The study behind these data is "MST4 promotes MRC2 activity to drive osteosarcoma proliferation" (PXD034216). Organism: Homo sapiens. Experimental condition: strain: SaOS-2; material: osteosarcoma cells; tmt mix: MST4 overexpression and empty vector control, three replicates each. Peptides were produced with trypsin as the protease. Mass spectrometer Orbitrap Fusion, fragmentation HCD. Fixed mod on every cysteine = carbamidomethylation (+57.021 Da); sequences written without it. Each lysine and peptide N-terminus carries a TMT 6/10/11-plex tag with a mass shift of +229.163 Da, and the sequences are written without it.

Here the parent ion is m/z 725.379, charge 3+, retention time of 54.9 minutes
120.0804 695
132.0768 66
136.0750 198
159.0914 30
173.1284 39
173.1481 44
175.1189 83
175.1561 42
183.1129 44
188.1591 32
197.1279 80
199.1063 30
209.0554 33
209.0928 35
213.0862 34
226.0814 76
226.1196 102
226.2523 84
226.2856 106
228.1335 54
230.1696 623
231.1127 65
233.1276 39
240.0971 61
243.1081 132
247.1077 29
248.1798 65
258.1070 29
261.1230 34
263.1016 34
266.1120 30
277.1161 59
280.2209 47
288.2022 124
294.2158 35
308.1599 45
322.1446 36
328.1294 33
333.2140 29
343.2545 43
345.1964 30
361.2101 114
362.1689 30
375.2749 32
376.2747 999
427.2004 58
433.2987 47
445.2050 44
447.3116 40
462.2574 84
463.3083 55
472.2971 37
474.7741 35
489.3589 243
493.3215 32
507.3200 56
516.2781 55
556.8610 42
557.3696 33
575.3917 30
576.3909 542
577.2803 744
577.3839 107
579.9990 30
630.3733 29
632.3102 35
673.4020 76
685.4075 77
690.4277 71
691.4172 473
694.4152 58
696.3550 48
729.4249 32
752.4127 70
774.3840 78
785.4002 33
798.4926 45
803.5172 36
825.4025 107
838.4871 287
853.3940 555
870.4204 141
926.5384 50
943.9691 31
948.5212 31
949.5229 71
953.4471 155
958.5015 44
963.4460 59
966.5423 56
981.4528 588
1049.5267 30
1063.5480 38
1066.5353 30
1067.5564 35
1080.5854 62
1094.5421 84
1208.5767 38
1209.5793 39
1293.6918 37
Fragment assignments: immonium F = 120.0804, internal LN = 228.1335, intact tag = 230.1696, internal EQ-H2O = 240.0971, internal NQ = 243.1081, internal EQ = 258.1070, internal DF = 263.1016, internal FE = 277.1161, a1 = 333.2140, b1 = 361.2101, y1 = 376.2747, b2 = 462.2574, y6-H2O++ = 474.7741, y2 = 489.3589, y3 = 576.3909, b3 = 577.2803, y4-H2O = 673.4020, y4 = 691.4172, a5 = 825.4025, y5 = 838.4871, b5 = 853.3940, y6-NH3 = 949.5229, b6-H2O = 963.4460, y6 = 966.5423, b6 = 981.4528, a7 = 1066.5353, y7 = 1080.5854, b7 = 1094.5421, b8 = 1208.5767, b8 isotope = 1209.5793
Sequence: MTDFEQLNQFDSIK
Confidence: almost certain, 99%
Mods: only the fixed ones
Intensity explained: 65%
Bonds covered: 12 of 13
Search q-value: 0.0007
Species: Homo sapiens
Residues the ladder does not order: F4-E5